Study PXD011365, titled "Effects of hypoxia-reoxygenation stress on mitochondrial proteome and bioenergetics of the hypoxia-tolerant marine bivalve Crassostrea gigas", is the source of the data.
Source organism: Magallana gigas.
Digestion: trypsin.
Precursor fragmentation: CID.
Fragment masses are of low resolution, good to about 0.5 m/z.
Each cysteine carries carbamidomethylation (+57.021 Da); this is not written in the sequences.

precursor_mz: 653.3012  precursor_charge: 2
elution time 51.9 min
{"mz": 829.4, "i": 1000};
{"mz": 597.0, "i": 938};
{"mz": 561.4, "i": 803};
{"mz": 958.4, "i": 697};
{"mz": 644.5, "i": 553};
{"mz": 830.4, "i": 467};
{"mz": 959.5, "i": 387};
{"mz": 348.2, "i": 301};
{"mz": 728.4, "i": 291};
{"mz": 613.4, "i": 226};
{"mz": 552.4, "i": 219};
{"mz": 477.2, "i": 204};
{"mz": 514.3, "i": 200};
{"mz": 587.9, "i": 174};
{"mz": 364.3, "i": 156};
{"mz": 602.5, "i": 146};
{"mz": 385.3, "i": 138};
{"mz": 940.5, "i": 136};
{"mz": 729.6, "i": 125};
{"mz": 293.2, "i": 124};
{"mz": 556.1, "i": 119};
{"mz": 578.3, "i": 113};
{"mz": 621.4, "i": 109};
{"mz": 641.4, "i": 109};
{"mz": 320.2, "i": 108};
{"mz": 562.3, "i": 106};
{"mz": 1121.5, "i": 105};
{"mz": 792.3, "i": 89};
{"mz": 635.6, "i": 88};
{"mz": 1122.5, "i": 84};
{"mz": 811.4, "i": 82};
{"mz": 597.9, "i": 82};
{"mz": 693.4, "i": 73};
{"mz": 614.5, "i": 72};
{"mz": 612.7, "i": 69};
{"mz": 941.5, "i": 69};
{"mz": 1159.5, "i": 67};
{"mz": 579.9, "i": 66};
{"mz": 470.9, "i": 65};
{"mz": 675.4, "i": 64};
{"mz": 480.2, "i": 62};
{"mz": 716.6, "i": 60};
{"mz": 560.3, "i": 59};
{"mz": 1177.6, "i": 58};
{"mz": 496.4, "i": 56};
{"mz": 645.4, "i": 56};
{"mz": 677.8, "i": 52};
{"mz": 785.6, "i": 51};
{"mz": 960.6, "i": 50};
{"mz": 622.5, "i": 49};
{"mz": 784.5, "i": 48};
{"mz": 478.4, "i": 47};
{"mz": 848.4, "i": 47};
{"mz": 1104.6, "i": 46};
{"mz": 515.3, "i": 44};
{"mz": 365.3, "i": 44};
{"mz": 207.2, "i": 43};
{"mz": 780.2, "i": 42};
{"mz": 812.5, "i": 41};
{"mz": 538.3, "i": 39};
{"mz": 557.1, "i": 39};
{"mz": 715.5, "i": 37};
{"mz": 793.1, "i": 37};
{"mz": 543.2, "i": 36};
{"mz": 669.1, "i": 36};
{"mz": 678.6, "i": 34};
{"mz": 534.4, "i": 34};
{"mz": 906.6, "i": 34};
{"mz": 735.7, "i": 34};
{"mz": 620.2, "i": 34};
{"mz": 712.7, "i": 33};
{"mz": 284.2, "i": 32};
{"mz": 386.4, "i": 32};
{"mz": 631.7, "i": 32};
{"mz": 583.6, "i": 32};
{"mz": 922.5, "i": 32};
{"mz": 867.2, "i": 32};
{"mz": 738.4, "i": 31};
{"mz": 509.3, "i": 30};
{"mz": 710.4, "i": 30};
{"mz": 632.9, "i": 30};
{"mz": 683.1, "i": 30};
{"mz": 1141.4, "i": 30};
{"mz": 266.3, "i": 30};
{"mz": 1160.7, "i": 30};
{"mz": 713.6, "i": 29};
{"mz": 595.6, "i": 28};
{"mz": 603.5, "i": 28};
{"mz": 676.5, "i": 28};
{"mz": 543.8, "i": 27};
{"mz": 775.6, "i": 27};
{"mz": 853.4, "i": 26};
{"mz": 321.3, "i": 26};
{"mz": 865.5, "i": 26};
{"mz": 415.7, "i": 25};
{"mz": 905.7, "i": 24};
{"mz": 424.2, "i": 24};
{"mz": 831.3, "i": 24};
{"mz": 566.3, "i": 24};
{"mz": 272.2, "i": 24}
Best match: [Acetyl]-AAYETDVETHK
How sure: 99%
Next best: none
Chemical formula: C56H84N14O22
Theoretical neutral mass: 1304.5885 Da
Precursor mass error: -0.5 ppm
Intensity explained: 72%
Bond coverage: 10 of 10
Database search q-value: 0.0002
Interpreted peaks: y7 at 829.4, y10++ at 597.0, y9++ at 561.4, y8 at 958.4, parent-H2O++ at 644.5, y7 M+1 at 830.4, y8 M+1 at 959.5, b3 at 348.2, y6 at 728.4, y5 at 613.4, y9-H2O++ at 552.4, b4 at 477.2, y4 at 514.3, y10-H2O++ at 587.9, y3 at 385.3, y8-H2O at 940.5, y6 M+1 at 729.6, b5 at 578.3, a3 at 320.2, y9 at 1121.5, b7 at 792.3, y9 M+1 at 1122.5, y7-H2O at 811.4, b6 at 693.4, y5 M+1 at 614.5, b10 at 1159.5, b6-H2O at 675.4, b5-H2O at 560.3, b4 M+1 at 478.4, y4 M+1 at 515.3, y2 at 284.2, y3 M+1 at 386.4, y6-H2O at 710.4, b10-H2O at 1141.4, b10 M+1 at 1160.7, b6-H2O M+1 at 676.5